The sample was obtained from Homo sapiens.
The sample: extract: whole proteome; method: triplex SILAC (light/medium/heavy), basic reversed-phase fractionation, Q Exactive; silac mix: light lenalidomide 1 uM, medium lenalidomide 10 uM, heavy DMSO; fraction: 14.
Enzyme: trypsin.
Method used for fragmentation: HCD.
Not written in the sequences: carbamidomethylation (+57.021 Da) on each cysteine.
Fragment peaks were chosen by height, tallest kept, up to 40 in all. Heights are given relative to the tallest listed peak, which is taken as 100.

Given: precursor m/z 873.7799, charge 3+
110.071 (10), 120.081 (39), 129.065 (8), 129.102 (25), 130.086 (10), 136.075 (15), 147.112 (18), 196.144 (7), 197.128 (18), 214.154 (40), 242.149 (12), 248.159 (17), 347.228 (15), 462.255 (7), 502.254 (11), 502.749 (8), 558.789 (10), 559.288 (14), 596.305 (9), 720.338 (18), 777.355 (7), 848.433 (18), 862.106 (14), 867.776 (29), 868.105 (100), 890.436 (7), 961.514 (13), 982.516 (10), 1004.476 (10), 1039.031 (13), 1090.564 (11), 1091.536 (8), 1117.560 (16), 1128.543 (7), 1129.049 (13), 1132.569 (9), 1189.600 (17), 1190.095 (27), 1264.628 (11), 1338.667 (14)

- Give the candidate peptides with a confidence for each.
  QIDSVNHINLFFTELKEEDVTK 99%

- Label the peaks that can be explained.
  147.112 y1; 248.159 y2; 347.228 y3; 462.255 y4; 720.338 y6; 848.433 y7; 961.514 y8; 1090.564 y9; 596.305 y10^2+; 1338.667 y11; 1039.031 y17^2+; 1189.600 y20^2+; 242.149 b2; 129.102 y1-H2O; 130.086 y1-NH3; 777.355 b7-NH3; 890.436 b8-NH3; 1004.476 b9-NH3; 502.254 b9-H2O^2+; 1117.560 b10-NH3; 558.789 b10-H2O^2+; 559.288 b10-NH3^2+; 1264.628 b11-NH3; 1128.543 b19-NH3^2+; 214.154 a2; 867.776 p-H2O^3+; 868.105 p-NH3^3+; 110.071 imm H; 120.081 imm F; 1129.049 b19-NH3^2+ 13C; 1190.095 y20^2+ 13C

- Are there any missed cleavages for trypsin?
  1: after K16.

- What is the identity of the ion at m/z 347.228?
  m/z 347.228: y3, the last 3 residues (VTK), charge 1+.

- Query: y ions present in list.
  y1, y2, y3, y4, y6, y7, y8, y9, y10, y11, y17 and y20.

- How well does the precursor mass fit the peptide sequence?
  The calculated m/z comes out at 873.7815, for an error of -1.9 ppm.